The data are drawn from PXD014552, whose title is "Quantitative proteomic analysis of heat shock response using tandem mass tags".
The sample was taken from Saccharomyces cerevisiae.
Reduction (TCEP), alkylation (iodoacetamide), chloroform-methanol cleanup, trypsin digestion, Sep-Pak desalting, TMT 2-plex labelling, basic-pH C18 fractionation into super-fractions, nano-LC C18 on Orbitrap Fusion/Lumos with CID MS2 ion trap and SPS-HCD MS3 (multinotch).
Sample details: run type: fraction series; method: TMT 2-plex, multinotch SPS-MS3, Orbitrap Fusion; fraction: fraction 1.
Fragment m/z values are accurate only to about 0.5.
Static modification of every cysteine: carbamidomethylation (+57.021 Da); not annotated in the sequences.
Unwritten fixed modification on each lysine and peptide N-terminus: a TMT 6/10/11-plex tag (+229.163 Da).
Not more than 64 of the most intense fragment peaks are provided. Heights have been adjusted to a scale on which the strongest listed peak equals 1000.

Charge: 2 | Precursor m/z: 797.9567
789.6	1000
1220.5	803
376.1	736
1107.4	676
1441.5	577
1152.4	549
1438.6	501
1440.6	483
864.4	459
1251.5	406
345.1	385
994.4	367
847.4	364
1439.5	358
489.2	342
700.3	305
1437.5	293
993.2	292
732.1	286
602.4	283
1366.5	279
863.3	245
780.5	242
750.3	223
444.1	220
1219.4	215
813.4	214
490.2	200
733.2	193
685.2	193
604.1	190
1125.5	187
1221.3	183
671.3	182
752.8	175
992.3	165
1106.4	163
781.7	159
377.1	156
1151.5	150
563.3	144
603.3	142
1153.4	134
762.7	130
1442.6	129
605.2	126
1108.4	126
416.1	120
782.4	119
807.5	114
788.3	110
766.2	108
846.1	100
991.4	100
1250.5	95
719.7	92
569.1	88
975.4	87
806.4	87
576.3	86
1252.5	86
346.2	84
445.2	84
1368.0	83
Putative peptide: DVCQGGFLIK (prob. 0.99)
Molecular formula: C66[13C]8H121N15[15N]2O19S
Precursor mass error: +2.1 ppm
Protein's organism: Saccharomyces cerevisiae
Identified fragments: y1 (376.1), b1 (345.1), y2 (489.2), b7 (993.2), b4 (732.1), y3 (602.4), y6 (863.3), b2 (444.1), b9 (1219.4), b3 (604.1), b8 (1106.4), y1 isotope (377.1), y8 (1151.5), y3 isotope (603.3), a2 (416.1), b6 (846.1), y7 (991.4), y9 (1250.5), b7-H2O (975.4), y5 (806.4), a3 or y8^2 (576.3), b2 isotope (445.2)